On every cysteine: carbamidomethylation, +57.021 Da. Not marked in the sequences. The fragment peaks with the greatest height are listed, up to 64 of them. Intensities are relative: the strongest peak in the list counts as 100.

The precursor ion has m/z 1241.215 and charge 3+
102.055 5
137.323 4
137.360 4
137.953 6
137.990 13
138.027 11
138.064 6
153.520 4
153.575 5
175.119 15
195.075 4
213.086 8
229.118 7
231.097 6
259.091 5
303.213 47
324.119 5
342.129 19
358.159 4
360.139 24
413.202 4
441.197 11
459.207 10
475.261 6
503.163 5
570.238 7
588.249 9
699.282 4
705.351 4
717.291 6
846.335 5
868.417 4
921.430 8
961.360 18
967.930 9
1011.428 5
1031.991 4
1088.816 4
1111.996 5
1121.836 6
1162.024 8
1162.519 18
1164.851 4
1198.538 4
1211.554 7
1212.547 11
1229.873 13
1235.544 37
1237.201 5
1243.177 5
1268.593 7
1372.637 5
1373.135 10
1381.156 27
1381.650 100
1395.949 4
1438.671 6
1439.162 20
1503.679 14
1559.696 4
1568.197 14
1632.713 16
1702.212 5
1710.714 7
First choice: ETEVEEEDPELVTCKHQCQQQQQYTEGDKR
Confidence: 0.99
Modifications: only the fixed ones | Calculated mass: 3720.6268 Da | Matched intensity: 45% | Bonds covered: 14 of 29 | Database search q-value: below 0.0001 | Neutral mass: 3720.623 Da | Order not fixed by the main ion series: E1-T2, P9-L11, T13-Q23, T25-E26, G27-D28
Interpreted peaks: 102.06 (a1), 175.12 (y1), 213.09 (b2-H2O), 229.12 (internal-EV), 231.10 (b2), 259.09 (internal-EE), 303.21 (y2), 342.13 (b3-H2O), 358.16 (internal-EVE), 360.14 (b3), 441.20 (b4-H2O), 459.21 (b4), 475.26 (y4), 503.16 (internal-EEED), 570.24 (b5-H2O), 588.25 (b5), 699.28 (b6-H2O), 705.35 (y6), 717.29 (b6), 846.34 (b7), 868.42 (y7), 961.36 (b8), 1162.02 (y18^2), 1162.52 (y18^2 iso1), 1211.55 (y19^2), 1372.64 (y22-NH3^2), 1373.14 (y22-NH3^2 iso1), 1381.16 (y22^2), 1438.67 (y23^2)

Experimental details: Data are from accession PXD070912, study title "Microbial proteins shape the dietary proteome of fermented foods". Experimental condition: material: tempeh; extract: SDS lysate, S-Trap tryptic peptides. Protease: trypsin. Spectra were recorded on Orbitrap Exploris 480 using HCD fragmentation.